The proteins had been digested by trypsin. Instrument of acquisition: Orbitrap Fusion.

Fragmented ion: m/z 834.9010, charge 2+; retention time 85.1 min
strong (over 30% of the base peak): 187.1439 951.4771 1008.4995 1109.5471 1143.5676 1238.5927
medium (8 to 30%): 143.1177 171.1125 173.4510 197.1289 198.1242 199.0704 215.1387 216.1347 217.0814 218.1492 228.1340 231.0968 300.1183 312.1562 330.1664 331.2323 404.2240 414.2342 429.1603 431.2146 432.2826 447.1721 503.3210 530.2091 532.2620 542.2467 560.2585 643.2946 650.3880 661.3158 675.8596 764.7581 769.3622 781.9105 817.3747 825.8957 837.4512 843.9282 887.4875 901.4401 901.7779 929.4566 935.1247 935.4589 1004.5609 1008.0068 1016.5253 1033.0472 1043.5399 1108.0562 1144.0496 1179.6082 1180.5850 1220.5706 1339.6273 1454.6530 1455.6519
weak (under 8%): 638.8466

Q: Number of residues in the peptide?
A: It has 16 residues.

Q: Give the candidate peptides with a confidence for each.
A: ITDTETGDGEFATLAK
Estimated probability: 99%

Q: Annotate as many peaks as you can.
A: a2 = 187.1439; b2-H2O = 197.1289; int TD-H2O = 199.0704; b2 = 215.1387; int TD = 217.0814; y2 = 218.1492; int TE = 231.0968; b3-H2O = 312.1562; b3 = 330.1664; y3 = 331.2323; b4 = 431.2146; y4 = 432.2826; int TDTE = 447.1721; y5 = 503.3210; a5 = 532.2620; b5-H2O = 542.2467; b5 = 560.2585; b6-H2O = 643.2946; y6 = 650.3880; y15-H2O²⁺ = 769.3622; precursor-H2O²⁺ = 825.8957; y9 = 951.4771; y10 = 1008.4995; y11 = 1109.5471; y12-H2O = 1220.5706; y12 = 1238.5927; y13 = 1339.6273; y14 = 1454.6530; y14 iso1 = 1455.6519

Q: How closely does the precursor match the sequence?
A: Theoretical m/z = 834.9018, thus error = -0.9 ppm.

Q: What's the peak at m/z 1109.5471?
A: Peak at m/z 1109.5471, assigned y11: the last 11 residues (TGDGEFATLAK), charge 1+.

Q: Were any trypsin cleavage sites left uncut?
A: Zero.